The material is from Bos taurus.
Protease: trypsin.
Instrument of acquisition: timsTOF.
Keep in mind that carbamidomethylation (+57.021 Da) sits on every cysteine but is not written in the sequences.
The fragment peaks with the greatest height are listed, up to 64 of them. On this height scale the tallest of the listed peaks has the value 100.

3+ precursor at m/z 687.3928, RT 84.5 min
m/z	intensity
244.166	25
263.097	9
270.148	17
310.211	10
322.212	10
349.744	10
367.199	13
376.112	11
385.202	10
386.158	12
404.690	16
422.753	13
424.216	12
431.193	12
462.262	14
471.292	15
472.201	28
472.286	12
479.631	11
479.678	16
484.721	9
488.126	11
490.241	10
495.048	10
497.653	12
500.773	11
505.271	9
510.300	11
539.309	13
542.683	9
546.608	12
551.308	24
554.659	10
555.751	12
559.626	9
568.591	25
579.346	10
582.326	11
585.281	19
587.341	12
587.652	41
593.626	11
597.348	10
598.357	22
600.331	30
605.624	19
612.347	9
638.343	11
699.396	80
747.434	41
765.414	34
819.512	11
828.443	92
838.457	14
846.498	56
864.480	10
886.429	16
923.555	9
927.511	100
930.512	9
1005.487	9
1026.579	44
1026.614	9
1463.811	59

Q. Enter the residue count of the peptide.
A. 20 residues.

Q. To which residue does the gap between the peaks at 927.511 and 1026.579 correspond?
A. Gap of 99.068 observed, consistent with residue mass 99.068 for valine (V).

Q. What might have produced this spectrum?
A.
  STVPVIPSGPVVVEVENLPK	confident, 99%

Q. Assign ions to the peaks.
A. {"244.166": "y2", "471.292": "y4", "600.331": "y5", "699.396": "y6", "828.443": "y7", "927.511": "y8", "1026.579": "y9", "1463.811": "y14", "385.202": "b4", "838.457": "b9", "582.326": "y5-H2O", "270.148": "b3-H2O", "367.199": "b4-H2O", "579.346": "b6-H2O", "310.211": "int. PVI", "472.201": "int. EVEN"}

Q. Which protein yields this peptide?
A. Band 4.1-like protein 5 (EPB41L5, Q58CU2), residues 413 to 432.

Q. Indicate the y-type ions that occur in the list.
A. y2, y4, y5, y6, y7, y8, y9 and y14.

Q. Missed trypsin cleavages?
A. Missed cleavages: none.